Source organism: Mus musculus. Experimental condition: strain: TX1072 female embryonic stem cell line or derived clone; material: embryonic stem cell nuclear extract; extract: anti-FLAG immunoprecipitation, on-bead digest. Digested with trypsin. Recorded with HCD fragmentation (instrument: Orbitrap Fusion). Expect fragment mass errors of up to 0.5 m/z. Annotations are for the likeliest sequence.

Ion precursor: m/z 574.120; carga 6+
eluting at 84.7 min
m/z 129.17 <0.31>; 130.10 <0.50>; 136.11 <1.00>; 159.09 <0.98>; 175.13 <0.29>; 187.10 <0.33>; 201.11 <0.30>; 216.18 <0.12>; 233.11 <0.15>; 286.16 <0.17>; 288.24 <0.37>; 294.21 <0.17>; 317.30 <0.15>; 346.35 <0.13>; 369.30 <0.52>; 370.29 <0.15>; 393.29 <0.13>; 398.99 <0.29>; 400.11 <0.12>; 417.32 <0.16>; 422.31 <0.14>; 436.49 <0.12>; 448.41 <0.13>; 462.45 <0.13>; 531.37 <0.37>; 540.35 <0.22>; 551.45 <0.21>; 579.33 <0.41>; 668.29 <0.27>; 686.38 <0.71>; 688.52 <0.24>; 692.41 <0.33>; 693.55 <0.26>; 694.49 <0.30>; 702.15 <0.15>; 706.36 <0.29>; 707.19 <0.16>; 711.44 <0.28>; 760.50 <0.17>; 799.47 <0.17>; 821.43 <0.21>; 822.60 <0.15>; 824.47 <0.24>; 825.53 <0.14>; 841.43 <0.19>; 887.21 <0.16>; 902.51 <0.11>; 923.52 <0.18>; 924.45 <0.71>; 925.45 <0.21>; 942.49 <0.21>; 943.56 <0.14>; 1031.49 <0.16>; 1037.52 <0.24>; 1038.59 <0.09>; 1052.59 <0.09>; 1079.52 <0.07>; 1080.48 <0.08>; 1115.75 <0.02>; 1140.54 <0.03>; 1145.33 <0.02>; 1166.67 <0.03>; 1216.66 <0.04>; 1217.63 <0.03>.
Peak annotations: 175.13 y1; 288.24 y2; 417.32 y3; 531.37 y4; 694.49 y5; 841.43 y6; 942.49 y7; 1079.52 y8; 540.35 y8 2+; 1216.66 y9; 702.15 y10 2+; 887.21 y13 2+; 706.36 y16 3+; 923.52 b8; 462.45 b8 2+; 824.47 y6-NH3; 233.11 a2; 346.35 a3; 136.11 immonium Y; 159.09 immonium W; 825.53 y6-NH3 isotope; 1217.63 y9 isotope
Putative peptide: YPIEHGIITNWDDIEKIWHHTFYNELR (99%)
Modifications: none | Molecular formula: C161H227N41O44 | Calculated mass: 3438.6786 Da | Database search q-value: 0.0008 | From protein: Alpha-actin (Aa 40-375) (Acta1, Q61272) | Residues whose order the peaks leave open: Y1-I8, T9-W11, D12-I14, E15-I17